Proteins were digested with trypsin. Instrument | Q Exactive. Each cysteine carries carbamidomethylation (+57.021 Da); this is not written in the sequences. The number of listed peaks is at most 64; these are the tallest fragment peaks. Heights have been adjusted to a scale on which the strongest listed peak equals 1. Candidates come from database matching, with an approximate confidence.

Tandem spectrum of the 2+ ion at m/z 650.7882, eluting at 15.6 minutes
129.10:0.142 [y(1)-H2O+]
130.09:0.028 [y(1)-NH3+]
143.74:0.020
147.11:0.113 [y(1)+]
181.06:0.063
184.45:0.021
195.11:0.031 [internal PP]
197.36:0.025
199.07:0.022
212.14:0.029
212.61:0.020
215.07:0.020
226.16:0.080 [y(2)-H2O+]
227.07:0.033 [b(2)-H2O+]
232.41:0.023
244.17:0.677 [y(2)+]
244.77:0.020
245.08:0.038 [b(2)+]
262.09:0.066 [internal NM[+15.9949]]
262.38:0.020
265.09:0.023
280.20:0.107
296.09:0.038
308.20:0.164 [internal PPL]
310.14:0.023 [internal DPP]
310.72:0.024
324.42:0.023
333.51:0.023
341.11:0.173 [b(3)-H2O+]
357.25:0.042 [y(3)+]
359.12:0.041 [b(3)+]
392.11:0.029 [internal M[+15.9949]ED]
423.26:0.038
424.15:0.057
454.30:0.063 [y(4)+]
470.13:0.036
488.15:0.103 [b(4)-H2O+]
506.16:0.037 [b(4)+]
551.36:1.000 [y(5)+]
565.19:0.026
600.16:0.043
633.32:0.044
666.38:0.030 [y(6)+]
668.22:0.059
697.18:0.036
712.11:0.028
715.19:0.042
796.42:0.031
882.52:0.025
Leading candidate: EDNM[+15.9949]EDPPLPK
How sure: 99%
Other candidates: -
Molecular formula: C54H85N13O22S
Theoretical neutral mass: 1299.5653 Da
Explained intensity: 75%
Cleavages seen: 9 of 10
Neutral mass: 1299.562 Da
Specificity: one end was not made by the enzyme